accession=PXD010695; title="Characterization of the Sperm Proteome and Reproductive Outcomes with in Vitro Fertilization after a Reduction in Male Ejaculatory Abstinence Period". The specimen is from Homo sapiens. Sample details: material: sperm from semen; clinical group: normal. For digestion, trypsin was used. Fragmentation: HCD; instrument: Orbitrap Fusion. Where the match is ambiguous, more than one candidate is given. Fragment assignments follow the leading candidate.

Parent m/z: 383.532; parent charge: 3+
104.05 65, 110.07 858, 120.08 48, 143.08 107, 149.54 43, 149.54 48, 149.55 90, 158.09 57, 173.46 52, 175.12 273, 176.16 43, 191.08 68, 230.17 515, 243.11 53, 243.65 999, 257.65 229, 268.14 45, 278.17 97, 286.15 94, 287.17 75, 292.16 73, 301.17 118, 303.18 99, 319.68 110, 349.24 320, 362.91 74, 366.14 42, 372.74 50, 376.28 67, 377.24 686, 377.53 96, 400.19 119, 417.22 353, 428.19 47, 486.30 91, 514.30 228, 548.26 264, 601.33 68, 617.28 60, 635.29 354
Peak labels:
mz,ion
104.05,imm M
110.07,imm H
120.08,imm F
158.09,y1-17
175.12,y1
230.17,cleaved tag
243.11,int. NQ
257.65,b2^2
286.15,y2-17
292.16,b3-18^2
301.17,b3^2
303.18,y2
349.24,a1
377.24,b1
377.53,precursor-18^3
400.19,y3-17
417.22,y3
486.30,a2
514.30,b2
548.26,y4
601.33,b3
617.28,y5-18
635.29,y5
Peptide candidates:
1. (+229.16)-FHSMNQR - 99%
Theoretical neutral mass: 1147.5760 Da
Matched intensity: 71%
Bond coverage: 6 of 6
Protein match: Epidermal growth factor receptor kinase substrate 8-like protein 2 (EPS8L2, Q9H6S3)
Residues: 704-710
Organism: Homo sapiens
Measured neutral mass: 1147.574 Da
Residues whose order the peaks leave open: none